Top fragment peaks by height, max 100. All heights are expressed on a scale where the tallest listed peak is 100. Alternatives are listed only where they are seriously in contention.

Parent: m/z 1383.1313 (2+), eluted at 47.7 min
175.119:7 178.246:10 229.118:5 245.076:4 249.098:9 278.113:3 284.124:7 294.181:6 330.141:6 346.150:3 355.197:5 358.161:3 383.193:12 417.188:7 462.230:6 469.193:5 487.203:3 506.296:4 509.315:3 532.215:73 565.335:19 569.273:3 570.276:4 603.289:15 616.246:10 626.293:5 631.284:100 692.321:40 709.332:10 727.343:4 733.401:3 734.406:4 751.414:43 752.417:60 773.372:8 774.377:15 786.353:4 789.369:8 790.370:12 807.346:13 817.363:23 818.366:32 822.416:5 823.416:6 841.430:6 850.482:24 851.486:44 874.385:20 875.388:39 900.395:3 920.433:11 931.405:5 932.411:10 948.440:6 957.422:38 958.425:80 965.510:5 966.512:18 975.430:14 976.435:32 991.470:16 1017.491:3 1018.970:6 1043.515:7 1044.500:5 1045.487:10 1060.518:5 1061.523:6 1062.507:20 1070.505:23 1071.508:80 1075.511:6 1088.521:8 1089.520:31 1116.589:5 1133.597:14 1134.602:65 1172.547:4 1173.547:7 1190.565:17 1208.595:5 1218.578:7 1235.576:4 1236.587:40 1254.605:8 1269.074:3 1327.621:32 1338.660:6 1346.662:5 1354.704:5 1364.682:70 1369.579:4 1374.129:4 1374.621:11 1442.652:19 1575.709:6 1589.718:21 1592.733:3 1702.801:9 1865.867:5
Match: LDEEELGNYLFDHQAALDSE(me)GTER - 0.85
Formula: C118H177N31O46
Cleavages seen: 19 of 23
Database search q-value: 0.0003
Precursor neutral mass: 2764.248 Da
Residues the ladder does not order: L1-D2, S19-E20, G21-E23
Peaks accounted for: y1 at 175.119 | b2 at 229.118 | b3 at 358.161 | y4 at 462.230 | b4-H2O at 469.193 | b4 at 487.203 | b5 at 616.246 | y6 at 692.321 | b7 at 786.353 | y7 at 807.346 | b8 at 900.395 | y8 at 920.433 | y9 at 991.470 | y18++ at 1018.970 | y10-H2O at 1044.500 | y10-NH3 at 1045.487 | y10 at 1062.507 | y19++ at 1075.511 | y11-H2O at 1172.547 | y11-NH3 at 1173.547 | y11 at 1190.565 | y22++ at 1269.074 | y12 at 1327.621 | precursor-H2O++ at 1374.129 | precursor-NH3++ at 1374.621 | y13 at 1442.652 | b13 at 1575.709 | y14 at 1589.718 | y15 at 1702.801 | y16 at 1865.867

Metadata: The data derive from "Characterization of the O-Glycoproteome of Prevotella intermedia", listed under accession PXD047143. Derived from Prevotella intermedia ATCC 25611 = DSM 20706. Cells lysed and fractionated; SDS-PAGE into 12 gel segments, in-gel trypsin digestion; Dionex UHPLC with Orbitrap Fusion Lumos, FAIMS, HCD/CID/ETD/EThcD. Sample details: strain: ATCC 25611. Proteins were subjected to digestion with trypsin. Spectra were acquired on Orbitrap Fusion Lumos.